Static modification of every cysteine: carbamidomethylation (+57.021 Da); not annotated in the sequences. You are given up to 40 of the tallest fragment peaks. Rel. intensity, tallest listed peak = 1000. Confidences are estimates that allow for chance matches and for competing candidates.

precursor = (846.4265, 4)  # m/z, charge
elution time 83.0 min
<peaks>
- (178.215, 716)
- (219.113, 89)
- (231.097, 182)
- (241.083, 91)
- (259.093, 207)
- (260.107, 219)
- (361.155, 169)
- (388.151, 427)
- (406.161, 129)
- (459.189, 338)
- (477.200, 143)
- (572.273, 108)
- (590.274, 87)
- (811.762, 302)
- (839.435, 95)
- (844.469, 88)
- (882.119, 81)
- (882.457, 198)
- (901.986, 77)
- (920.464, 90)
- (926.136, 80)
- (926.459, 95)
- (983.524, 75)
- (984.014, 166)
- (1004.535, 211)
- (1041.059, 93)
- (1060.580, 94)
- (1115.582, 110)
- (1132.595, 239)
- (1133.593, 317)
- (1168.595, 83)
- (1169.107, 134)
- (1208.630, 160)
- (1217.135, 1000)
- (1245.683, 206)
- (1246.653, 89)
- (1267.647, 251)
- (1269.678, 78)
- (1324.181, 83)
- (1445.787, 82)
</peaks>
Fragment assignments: 1004.535 -> y9; 1132.595 -> y10 +Q; 1245.683 -> y11 +I; 1445.787 -> y13 +SI; 844.469 -> y14++ +K(gg); 901.986 -> y15++ +D; 983.524 -> y16++ +Y; 1168.595 -> y20++; 1217.135 -> y21++ +P; 811.762 -> y21+++; 1267.647 -> y22++ +T; 259.093 -> b2 +EE; 406.161 -> b3 +F; 477.200 -> b4 +A; 590.274 -> b5 +I; 1115.582 -> y10-NH3; 1208.630 -> y21-NH3++; 241.083 -> b2-H2O; 388.151 -> b3-H2O; 459.189 -> b4-H2O; 572.273 -> b5-H2O; 231.097 -> a2; 219.113 -> int FA; 260.107 -> int MQ; 361.155 -> int MQT; 1133.593 -> y10 isotope; 1169.107 -> y20++ isotope
What it could be: {"EEFAIMQTPAGELYDK(gg)SIIQSAQQDSIKK": 0.99}
Mods: a diglycine remnant of ubiquitin on K16
Elemental formula: C147H236N38O51S
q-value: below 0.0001
Order not shown by the fragments: M6-Q7, A10-L13, S17-I18, S21-K29

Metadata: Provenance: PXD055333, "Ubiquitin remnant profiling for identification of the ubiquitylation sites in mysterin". Sample: Homo sapiens. The sample: strain: HEK293T; material: cells; genotype: mysterin RING finger mutant (H4014N) overexpression; extract: K-ε-GG ubiquitin remnant peptide enrichment. The protease used was trypsin. Measured on Orbitrap Fusion Lumos (HCD).